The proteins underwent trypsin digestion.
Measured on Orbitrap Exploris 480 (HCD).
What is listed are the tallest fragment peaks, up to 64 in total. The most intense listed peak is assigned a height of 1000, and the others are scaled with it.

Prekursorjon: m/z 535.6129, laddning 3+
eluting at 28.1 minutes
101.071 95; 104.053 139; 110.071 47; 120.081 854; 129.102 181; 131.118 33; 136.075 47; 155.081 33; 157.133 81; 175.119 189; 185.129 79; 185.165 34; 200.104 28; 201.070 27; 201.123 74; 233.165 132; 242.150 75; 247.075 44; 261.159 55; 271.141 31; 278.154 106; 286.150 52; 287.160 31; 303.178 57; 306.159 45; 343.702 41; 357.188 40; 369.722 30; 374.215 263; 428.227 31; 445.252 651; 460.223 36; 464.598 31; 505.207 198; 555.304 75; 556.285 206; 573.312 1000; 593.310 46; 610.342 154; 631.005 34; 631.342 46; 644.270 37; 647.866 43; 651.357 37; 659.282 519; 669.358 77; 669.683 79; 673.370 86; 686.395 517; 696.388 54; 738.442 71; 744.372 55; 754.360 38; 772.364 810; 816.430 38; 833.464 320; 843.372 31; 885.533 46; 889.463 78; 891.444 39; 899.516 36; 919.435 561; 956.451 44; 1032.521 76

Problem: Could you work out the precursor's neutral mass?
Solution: Result 1603.817 Da; calc: (m/z − 1.00728) × 3.

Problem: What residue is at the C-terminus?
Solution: Arginine (R).

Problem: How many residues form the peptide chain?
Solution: Peptide length = 15 residues.

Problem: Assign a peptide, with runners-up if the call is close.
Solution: KASCDPGLFLQAAQR
ID confidence: confident, 99%
Other possibilities: none close

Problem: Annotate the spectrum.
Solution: immonium Q at 101.071 | immonium F at 120.081 | internal PG at 155.081 | y1 at 175.119 | internal QA at 200.104 | internal LF-CO at 233.165 | internal LQ at 242.150 | internal LF at 261.159 | internal QAA at 271.141 | y2-NH3 at 286.150 | y5(2+) at 287.160 | y2 at 303.178 | y6(2+) at 343.702 | y3-NH3 at 357.188 | y3 at 374.215 | y4-NH3 at 428.227 | y4 at 445.252 | b9(2+) at 460.223 | b5 at 505.207 | y5-NH3 at 556.285 | y5 at 573.312 | b7 at 659.282 | y6 at 686.395 | a8 at 744.372 | b8-H2O at 754.360 | b8 at 772.364 | y7-NH3 at 816.430 | y7 at 833.464 | a9 at 891.444 | b9 at 919.435 | b10 at 1032.521

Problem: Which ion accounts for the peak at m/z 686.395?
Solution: The ion at m/z 686.395 is y6, corresponding to the last 6 residues (LQAAQR), charge 1+.

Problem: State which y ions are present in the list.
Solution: y1, y2, y3, y4, y5, y6 and y7.

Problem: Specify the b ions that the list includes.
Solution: b5, b7, b8, b9 and b10.

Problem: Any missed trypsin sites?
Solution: 1 in total, after K1.